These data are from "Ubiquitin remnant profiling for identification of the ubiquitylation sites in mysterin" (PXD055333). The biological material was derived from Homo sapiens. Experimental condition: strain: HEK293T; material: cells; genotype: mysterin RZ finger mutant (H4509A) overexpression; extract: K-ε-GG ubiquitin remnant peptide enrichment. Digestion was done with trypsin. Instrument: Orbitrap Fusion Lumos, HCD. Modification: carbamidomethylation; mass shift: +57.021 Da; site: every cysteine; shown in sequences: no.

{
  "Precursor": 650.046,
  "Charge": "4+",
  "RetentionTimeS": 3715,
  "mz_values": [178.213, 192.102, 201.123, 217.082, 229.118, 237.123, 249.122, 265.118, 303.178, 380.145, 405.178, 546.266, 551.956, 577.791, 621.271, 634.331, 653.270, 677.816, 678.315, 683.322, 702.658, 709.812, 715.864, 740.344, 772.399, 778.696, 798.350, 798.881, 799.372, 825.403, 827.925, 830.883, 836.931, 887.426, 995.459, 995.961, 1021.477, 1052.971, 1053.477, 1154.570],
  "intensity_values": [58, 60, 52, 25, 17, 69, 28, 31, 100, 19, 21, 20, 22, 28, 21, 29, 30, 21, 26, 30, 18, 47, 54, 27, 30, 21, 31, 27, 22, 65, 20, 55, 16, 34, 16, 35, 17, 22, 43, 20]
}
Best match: YTDLDSELK[GG]IM[Oxidation]CTVDHQDQR
Chance of being right: 0.99
PTMs: a diglycine remnant of ubiquitin on K9 and oxidation on M11 | Chemical formula: C106H169N31O41S2 | Monoisotopic mass: 2596.1534 Da | Explained intensity: 51% | Protein: E3 ubiquitin-protein ligase RNF213 (RNF213, Q63HN8) | Residues: 1314-1333 | Residues whose order the peaks leave open: Y1-T2, S6-E7, M11-V14, Q17-D18, Q19-R20
Interpreted peaks:
mz,ion
303.178,y2
237.123,a2
830.883,y12++
709.812,y11++
1053.477,y16++ isotope
995.961,y15++ isotope
887.426,y13++
265.118,b2
798.350,y6
653.270,y10++
683.322,y5
798.881,y12-CH4SO++
678.315,y11-CH4SO++ isotope
1052.971,y16++
621.271,y10-CH4SO++
677.816,y11-CH4SO++
546.266,y4
380.145,b3
995.459,y15++